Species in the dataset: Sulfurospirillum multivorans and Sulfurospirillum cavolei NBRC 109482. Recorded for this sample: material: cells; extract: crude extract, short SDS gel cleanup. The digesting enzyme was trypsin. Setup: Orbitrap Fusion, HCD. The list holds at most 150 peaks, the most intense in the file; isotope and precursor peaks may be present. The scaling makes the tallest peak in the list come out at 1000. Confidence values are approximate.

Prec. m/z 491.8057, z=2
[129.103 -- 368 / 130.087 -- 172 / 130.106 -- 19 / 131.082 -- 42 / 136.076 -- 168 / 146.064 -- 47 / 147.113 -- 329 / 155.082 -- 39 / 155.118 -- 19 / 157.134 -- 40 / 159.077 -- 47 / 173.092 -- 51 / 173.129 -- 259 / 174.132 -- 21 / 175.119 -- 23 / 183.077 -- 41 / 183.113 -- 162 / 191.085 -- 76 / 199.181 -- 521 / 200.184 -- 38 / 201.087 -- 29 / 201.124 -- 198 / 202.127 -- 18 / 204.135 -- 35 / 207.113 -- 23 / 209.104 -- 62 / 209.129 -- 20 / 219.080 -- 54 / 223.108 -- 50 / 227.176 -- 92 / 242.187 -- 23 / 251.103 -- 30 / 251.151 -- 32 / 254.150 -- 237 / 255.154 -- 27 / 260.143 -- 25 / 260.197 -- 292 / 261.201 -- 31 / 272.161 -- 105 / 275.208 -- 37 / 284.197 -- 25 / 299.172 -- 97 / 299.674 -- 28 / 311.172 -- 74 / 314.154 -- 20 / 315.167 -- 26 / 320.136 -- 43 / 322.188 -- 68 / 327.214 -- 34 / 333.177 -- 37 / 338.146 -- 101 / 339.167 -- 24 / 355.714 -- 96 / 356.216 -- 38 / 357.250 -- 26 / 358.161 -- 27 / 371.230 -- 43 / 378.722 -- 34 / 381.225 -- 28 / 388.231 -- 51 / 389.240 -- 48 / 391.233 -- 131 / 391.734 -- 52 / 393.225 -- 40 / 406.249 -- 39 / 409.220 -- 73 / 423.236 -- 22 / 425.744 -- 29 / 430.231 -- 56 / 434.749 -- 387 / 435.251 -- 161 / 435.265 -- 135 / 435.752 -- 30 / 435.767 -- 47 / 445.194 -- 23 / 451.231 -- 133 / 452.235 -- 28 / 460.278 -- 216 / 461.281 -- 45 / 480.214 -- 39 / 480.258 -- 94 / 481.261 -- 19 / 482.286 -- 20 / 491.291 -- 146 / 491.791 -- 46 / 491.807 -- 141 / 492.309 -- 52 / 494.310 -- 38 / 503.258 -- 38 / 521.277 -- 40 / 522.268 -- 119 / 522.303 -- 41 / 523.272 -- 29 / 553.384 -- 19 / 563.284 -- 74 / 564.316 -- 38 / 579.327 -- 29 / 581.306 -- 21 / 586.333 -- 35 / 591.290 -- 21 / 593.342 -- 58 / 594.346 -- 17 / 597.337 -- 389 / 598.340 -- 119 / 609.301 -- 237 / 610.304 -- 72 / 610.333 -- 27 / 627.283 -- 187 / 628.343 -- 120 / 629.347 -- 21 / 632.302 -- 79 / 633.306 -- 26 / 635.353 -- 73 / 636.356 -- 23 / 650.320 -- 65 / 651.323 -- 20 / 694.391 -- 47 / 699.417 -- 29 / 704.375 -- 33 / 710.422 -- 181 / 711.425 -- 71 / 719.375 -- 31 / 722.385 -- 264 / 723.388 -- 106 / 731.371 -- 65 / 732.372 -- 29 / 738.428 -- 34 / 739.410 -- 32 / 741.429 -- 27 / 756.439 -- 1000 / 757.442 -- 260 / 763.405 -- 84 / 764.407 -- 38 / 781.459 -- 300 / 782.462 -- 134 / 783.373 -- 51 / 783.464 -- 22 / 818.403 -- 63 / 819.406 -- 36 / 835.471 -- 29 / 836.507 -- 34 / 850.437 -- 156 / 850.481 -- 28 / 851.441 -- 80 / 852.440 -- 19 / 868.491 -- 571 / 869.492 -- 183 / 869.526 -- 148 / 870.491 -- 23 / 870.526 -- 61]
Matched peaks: y7 = 756.439, a2 = 199.181, y1-H2O = 129.103, y1 = 147.113, y7 M+1 = 757.442, y1-NH3 = 130.087, y8 = 869.526, p++ = 491.807, y8++ = 435.265, b2 = 227.176, y8 M+1 = 870.526, y4 = 430.231, p++ M+1 = 492.309, y8++ M+1 = 435.767, a2 M+1 = 200.184, y3 = 333.177, y5 = 586.333, y7-H2O = 738.428, y7++ = 378.722, internal GIR = 327.214, b8 = 836.507, y7-NH3 = 739.410, y6 = 699.417, y3-H2O = 315.167, b3 = 284.197, b5 = 553.384, y1-H2O M+1 = 130.106
Best match: IIGIRPGEK 0.99
PTMs: none
Chemical formula: C44H79N13O12
Calculated monoisotopic mass: 981.5971 Da
Precursor mass error: -0.3 ppm
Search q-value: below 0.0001
Probably mixed in: ISALHAEIK, charge 2, m/z 491.29; its peaks: b2 = 201.124, y2 = 260.197, b3 = 272.161, y3 = 389.240, y4 = 460.278, b5 = 522.303, b6 = 593.342, y5 = 597.337, y6 = 710.422, b7 = 722.385, y7 = 781.459, b8 = 835.471, y8 = 868.491